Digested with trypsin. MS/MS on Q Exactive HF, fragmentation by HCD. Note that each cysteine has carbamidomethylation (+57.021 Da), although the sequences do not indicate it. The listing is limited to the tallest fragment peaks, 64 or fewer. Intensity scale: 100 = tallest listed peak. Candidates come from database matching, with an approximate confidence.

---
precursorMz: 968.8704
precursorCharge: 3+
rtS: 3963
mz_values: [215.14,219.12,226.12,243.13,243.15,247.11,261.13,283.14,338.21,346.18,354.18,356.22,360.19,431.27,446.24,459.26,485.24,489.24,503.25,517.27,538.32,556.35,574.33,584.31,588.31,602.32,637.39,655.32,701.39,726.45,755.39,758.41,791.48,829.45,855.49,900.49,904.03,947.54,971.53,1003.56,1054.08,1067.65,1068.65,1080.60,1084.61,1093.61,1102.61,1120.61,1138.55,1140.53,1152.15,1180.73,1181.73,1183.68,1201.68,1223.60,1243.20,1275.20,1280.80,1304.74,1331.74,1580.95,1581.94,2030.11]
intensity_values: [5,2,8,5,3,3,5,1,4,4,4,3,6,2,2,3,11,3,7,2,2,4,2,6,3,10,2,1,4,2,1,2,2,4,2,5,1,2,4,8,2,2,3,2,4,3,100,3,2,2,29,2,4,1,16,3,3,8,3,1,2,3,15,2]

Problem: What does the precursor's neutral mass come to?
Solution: It is 2903.589 Da, since (m/z − 1.00728) × 3 gives that value.

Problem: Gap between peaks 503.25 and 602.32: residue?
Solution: Peak-to-peak difference 99.07; matches valine (V), residue mass 99.07.

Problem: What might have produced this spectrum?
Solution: EIIM(+15.99)VVPTPGGVRNELVLAAAQIAGVDR
Certainty: 99%
Next best: -

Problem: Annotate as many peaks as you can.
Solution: 215.14: a2; 219.12: internal M(+15.99)V-CO; 243.13: b2; 247.11: internal M(+15.99)V; 261.13: internal IM(+15.99); 338.21: b3-H2O; 346.18: internal M(+15.99)VV; 356.22: b3; 360.19: internal IM(+15.99)V; 446.24: y4; 459.26: internal IM(+15.99)VV; 485.24: b4-H2O; 503.25: b4; 517.27: y5; 538.32: b5-CH4SO; 574.33: a5; 584.31: b5-H2O; 602.32: b5; 637.39: b6-CH4SO; 701.39: b6; 758.41: y7; 829.45: y8; 900.49: y9; 947.54: parent-CH4SO 3+; 971.53: y10; 1003.56: y20 2+; 1054.08: y21 2+; 1084.61: y11; 1093.61: y22-H2O 2+; 1102.61: y22 2+; 1152.15: y23 2+; 1183.68: y12; 1201.68: y24 2+; 1243.20: y25-CH4SO 2+; 1275.20: y25 2+; 1331.74: y26 2+

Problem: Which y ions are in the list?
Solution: y4, y5, y7, y8, y9, y10, y11, y12, y20, y21, y22, y23, y24, y25 and y26.

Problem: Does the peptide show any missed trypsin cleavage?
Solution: Missed sites: 1, after R13.